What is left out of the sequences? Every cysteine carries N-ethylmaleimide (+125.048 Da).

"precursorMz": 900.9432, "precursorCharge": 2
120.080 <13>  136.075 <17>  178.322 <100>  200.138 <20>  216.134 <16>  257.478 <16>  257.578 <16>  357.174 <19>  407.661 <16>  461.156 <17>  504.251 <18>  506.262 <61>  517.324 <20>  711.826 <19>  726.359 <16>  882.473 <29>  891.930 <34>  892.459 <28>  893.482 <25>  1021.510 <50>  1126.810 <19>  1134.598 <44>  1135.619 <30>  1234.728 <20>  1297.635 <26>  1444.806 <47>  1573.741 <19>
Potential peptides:
1) QVEFYLSNSNLPFDK | 90%
Formula: C83H121N19O26 | Mass error: -0.6 ppm | Bond coverage: 6 of 14 | Peptide ends: one end was not made by the enzyme
Interpreted peaks: y4 = 506.262, y9 = 1021.510, y10 = 1134.598, y11 = 1297.635, y13 = 1573.741, b3 = 357.174, b4 = 504.251, a2 = 200.138, precursor-H2O++ = 891.930, immonium F = 120.080, immonium Y = 136.075

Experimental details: Species listed for the study: Yarrowia lipolytica and Rhodotorula toruloides. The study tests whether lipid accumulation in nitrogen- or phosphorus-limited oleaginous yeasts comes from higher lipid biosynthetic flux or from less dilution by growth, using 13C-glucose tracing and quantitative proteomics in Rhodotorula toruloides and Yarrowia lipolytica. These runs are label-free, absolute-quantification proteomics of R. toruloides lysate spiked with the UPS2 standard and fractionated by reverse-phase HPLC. The sample: strain: IFO0880; material: cells; method: label-free data-dependent acquisition, Orbitrap Fusion Lumos. Protease: trypsin. Fragmentation method: HCD.